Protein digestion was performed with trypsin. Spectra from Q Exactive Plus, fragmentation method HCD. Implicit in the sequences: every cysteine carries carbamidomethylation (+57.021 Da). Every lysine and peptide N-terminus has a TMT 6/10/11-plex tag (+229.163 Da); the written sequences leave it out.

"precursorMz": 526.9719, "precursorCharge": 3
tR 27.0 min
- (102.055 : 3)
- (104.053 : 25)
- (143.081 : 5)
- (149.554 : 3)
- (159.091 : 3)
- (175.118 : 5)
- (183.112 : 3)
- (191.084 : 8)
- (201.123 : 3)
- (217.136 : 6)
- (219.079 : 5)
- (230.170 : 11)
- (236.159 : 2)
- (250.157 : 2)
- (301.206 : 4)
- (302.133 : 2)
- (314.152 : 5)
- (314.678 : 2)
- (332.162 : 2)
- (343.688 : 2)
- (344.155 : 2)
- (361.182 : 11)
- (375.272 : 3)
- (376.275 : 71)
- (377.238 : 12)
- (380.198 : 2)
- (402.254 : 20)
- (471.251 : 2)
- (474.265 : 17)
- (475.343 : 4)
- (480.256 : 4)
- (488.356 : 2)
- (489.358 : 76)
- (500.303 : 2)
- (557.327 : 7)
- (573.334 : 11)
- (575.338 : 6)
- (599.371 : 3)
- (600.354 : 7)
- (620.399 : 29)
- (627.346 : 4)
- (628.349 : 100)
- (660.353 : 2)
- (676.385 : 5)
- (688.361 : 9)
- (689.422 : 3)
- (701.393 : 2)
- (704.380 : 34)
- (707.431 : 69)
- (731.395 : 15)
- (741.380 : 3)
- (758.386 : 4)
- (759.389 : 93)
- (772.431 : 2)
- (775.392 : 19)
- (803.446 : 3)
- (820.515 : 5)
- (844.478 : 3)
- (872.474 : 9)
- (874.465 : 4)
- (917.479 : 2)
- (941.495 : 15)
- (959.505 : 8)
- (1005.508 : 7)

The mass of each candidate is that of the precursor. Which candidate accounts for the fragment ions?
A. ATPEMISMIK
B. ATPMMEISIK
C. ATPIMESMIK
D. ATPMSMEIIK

Which one? A, ATPEMISMIK.

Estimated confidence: almost certain, 99%
Assigned peaks:
* 102.055 = immonium E
* 104.053 = immonium M
* 183.112 = int(IS-H2O)
* 191.084 = int(SM-CO)
* 201.123 = int(IS)
* 219.079 = int(SM)
* 230.170 = whole tag
* 301.206 = b(1)
* 314.152 = int(MIS-H2O)
* 332.162 = int(MIS)
* 376.275 = y(1)
* 402.254 = b(2)
* 489.358 = y(2)
* 600.354 = a(4)
* 620.399 = y(3)
* 628.349 = b(4)
* 689.422 = y(4)-H2O
* 707.431 = y(4)
* 731.395 = a(5)
* 741.380 = b(5)-H2O
* 759.389 = b(5)
* 820.515 = y(5)
* 844.478 = a(6)
* 872.474 = b(6)
* 941.495 = b(7)-H2O
* 959.505 = b(7)